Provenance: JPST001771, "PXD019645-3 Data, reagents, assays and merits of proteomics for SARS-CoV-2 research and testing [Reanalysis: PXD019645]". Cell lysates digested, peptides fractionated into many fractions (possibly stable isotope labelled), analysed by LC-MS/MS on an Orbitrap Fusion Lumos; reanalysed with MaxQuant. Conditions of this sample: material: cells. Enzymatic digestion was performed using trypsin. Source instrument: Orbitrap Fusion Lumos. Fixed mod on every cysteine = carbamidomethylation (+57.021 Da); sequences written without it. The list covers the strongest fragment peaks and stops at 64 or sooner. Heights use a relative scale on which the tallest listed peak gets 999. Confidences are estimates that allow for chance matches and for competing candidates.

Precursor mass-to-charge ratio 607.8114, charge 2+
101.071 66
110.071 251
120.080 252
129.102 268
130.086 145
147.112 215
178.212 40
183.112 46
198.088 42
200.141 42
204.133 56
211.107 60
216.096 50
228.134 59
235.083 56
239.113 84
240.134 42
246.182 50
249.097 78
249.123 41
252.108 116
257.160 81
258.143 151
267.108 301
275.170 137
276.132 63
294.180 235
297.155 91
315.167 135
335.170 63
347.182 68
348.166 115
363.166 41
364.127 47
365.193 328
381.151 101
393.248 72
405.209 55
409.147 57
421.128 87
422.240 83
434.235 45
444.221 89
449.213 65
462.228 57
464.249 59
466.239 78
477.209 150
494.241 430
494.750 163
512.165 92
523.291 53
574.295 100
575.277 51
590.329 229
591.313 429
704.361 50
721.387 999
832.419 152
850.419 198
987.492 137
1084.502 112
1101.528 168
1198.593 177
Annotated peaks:
147.112 → y1 +K
275.170 → y2 +Q
422.240 → y3 +F
523.291 → y4 +T
721.387 → y6 +PT
850.419 → y7 +E
987.492 → y8 +H
1101.528 → y9 +N
228.134 → b2 +IN
365.193 → b3 +H
494.241 → b4 +E
129.102 → y1-H2O
130.086 → y1-NH3
257.160 → y2-H2O
258.143 → y2-NH3
405.209 → y3-NH3
704.361 → y6-NH3
832.419 → y7-H2O
1084.502 → y9-NH3
211.107 → b2-NH3
347.182 → b3-H2O
348.166 → b3-NH3
477.209 → b4-NH3
200.141 → a2
466.239 → a4
239.113 → internal-HE-CO
249.097 → internal-HE-H2O
249.123 → internal-TF
252.108 → internal-NH
267.108 → internal-HE
276.132 → internal-FQ
381.151 → internal-NHE
101.071 → imm(Q)
110.071 → imm(H)
120.080 → imm(F)
Peptide: INHEPTTFQK
Confidence in the match: 0.99
Could also be: -
Formula: C54H83N15O17
Theoretical neutral mass: 1213.6091 Da
Precursor error: -0.7 ppm
Cleavages seen: 8 of 9
Order not fixed by the main ion series: P5-T6